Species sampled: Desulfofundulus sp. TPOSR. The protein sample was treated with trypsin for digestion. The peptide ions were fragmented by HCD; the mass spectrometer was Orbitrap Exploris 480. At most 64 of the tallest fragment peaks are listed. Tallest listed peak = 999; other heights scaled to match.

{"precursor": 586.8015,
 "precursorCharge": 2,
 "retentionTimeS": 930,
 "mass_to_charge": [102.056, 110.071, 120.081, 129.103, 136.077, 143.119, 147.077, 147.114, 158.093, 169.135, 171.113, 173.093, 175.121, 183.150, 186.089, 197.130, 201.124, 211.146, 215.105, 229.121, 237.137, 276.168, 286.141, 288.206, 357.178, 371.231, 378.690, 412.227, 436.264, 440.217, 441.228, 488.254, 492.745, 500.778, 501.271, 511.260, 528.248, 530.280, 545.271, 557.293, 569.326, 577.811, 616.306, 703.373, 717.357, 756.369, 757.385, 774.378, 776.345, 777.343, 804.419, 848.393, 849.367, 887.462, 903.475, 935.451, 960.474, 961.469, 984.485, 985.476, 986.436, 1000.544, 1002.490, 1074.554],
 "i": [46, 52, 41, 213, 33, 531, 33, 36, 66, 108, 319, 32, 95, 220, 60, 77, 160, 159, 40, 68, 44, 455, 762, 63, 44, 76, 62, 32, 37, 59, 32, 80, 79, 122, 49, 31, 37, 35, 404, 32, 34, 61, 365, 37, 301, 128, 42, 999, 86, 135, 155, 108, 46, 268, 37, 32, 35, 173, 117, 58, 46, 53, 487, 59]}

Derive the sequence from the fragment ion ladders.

The precursor sits at m/z 586.8015 with charge 2+, so the neutral mass is 1171.588 Da.

y series, read from the C-terminus, starting from water plus a proton (19.018):
y1 175.121: +156.103 = R
y2 276.168: +101.047 = T
y4 488.254: +212.086 = maybe D + P; order not shown
y5 545.271: +57.017 = G
y6 616.306: +71.035 = A
y7 717.357: +101.051 = T
y8 774.378: +57.021 = G
y9 887.462: +113.084 = L/I
y10 1002.490: +115.028 = D
Step from the last y ion to MH+: 170.11 = maybe A + V, or G + L/I; order not shown

b ladder, read from the N-terminal end, beginning with a proton (1.007):
b2 171.113: +170.106 = maybe A + V, or G + L/I; order not shown
b3 286.141: +115.028 = D
b(n) 557.293: +271.152 = a gap, left open

What the steps support is {170.106}DLGTAG{212.086}TR; they leave the rest open. L = Leu or Ile.

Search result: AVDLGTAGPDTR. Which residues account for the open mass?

170.106 = AV (calculated 170.106)
212.086 = PD (calculated 212.080)
Peptide mass: 1171.583 Da (calculated).

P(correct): 0.99
Ion assignments: [(774.378, "y(8)"), (286.141, "b(3)"), (143.119, "a(2)"), (1002.490, "y(10)"), (276.168, "y(2)"), (545.271, "y(5)"), (616.306, "y(6)"), (171.113, "b(2)"), (717.357, "y(7)"), (887.462, "y(9)"), (201.124, "internal DL-CO"), (756.369, "y(8)-H2O"), (984.485, "y(10)-H2O"), (175.121, "y(1)"), (488.254, "y(4)"), (492.745, "y(10)-H2O++"), (229.121, "internal DL"), (158.093, "y(1)-NH3"), (378.690, "y(8)-H2O++"), (215.105, "internal VD"), (528.248, "y(5)-NH3"), (173.093, "internal TA"), (557.293, "b(6)")]